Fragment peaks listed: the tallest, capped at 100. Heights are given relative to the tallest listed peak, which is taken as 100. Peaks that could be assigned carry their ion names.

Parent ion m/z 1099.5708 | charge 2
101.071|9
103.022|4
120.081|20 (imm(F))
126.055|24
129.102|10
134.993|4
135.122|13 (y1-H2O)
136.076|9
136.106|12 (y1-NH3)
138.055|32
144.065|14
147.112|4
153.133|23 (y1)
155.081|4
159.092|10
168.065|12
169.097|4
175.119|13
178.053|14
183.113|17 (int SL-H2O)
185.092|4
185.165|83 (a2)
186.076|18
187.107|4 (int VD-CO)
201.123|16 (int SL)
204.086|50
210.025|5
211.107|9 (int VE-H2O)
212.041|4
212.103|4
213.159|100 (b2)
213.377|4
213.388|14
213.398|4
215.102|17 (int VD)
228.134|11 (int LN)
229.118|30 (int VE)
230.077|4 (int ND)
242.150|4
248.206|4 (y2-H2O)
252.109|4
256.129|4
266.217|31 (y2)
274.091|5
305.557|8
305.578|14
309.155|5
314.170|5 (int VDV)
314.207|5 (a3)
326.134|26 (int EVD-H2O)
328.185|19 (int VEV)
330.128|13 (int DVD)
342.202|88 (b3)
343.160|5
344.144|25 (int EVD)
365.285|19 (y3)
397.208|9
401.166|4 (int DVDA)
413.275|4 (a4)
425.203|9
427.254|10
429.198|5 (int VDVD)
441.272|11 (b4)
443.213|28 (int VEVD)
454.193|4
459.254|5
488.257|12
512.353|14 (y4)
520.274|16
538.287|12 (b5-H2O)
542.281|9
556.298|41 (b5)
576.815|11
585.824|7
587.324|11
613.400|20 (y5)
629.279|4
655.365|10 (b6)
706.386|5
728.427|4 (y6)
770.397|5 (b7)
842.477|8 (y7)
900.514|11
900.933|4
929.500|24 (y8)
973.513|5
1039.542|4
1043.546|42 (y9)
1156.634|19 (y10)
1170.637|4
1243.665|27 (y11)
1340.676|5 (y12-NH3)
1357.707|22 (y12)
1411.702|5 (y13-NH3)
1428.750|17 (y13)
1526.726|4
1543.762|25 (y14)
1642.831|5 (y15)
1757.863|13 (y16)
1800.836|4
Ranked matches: {"IVEVDVDANSLNSNDTFVLK[Label:13C(6)]": "99%"}
Calculated mass: 2197.1210 Da | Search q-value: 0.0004 | From protein: Scinderin (Scin, Q60604) | Protein positions: 525-544 | Observed mass: 2197.127 Da

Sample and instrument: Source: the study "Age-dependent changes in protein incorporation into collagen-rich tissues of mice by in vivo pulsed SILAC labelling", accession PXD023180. The sample originates from Mus musculus. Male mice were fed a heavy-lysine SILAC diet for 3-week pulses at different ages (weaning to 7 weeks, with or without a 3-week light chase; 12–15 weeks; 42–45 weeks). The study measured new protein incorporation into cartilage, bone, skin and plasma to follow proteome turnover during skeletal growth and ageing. Bone/cartilage: DTT/IAA, 4 M GuHCl, trypsin; plasma and cryomilled skin: urea/SDS extraction, methanol/chloroform precipitation, trypsin; C18 SPE. Nano-LC (50 cm EASY-Spray, 60 min gradient) on Orbitrap Fusion Lumos or Q Exactive HF. The peptides come from proteins digested with trypsin. Method used for fragmentation: HCD.